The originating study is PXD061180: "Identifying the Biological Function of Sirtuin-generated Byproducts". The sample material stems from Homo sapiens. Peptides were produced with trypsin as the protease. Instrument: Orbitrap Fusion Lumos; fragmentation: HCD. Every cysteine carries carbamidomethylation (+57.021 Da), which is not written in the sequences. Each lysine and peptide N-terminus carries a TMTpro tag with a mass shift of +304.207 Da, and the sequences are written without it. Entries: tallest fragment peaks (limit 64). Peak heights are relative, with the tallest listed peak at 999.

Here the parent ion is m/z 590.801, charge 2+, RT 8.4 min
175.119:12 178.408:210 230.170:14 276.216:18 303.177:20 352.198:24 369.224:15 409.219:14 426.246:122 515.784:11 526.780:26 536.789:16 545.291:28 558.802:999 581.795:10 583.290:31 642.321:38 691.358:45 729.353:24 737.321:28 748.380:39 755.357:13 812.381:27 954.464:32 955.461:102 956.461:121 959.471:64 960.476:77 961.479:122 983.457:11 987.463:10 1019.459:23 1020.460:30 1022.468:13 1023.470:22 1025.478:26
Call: M(+15.99)SSEGPPR
P(correct): 90%
PTMs: oxidation on M1
Explained intensity: 57%
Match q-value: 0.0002
From protein: Ataxin-2 (ATXN2, Q99700)
Location: 615-622
Taxon: Homo sapiens
Neutral mass: 1179.587 Da
Stretches of unproven order: S3-E4
Fragment ions:
| m/z | ion |
|---|---|
| 175.119 | y(1) |
| 352.198 | y(3)-17 |
| 369.224 | y(3) |
| 409.219 | y(4)-17 |
| 426.246 | y(4) |
| 558.802 | precursor-64^2+ |
| 581.795 | precursor-18^2+ |
| 642.321 | y(6) |
| 691.358 | b(4)-64 |
| 729.353 | y(7) |
| 748.380 | b(5)-64 |
| 755.357 | b(4) |
| 812.381 | b(5) |